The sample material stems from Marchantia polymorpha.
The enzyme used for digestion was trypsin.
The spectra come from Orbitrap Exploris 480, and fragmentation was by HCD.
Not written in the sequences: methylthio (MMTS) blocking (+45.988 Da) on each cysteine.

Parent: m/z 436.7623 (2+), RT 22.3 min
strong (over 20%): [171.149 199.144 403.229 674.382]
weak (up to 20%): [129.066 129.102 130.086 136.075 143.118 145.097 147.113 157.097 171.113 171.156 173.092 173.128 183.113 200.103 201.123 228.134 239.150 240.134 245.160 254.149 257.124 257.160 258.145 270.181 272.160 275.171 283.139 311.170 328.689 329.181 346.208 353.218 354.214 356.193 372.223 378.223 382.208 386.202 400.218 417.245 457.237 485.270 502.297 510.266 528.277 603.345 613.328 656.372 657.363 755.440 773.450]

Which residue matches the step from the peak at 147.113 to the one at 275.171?
The two peaks differ by 128.058; this matches glutamine (Q), residue mass 128.059.

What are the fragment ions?
y1 +K at 147.113; y2 +Q at 275.171; y3 +A at 346.208; y4 +G at 403.229; y5 +V at 502.297; y6 +T at 603.345; y7 +A at 674.382; y8 +V at 773.450; b2 +VV at 199.144; b3 +A at 270.181; y1-H2O at 129.102; y1-NH3 at 130.086; y2-H2O at 257.160; y2-NH3 at 258.145; y3-NH3 at 329.181; y4-NH3 at 386.202; y5-NH3 at 485.270; y7-H2O at 656.372; y7-H2O^2+ at 328.689; y8-H2O at 755.440; y8-H2O^2+ at 378.223; b4-H2O at 353.218; a2 at 171.149; internal-GA at 129.066; internal-VA-CO at 143.118; internal-AT-CO at 145.097; internal-VG at 157.097; internal-VA at 171.113; internal-AT at 173.092; internal-TV-CO at 173.128; internal-TV-H2O at 183.113; internal-AQ at 200.103; internal-TV at 201.123; internal-VGA at 228.134; internal-VAT-H2O at 254.149; internal-GAQ at 257.124; internal-VAT at 272.160; internal-VGAQ at 356.193

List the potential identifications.
1. VVATVGAQK (0.99)

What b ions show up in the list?
b2 and b3.

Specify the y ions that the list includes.
y1, y2, y3, y4, y5, y6, y7 and y8.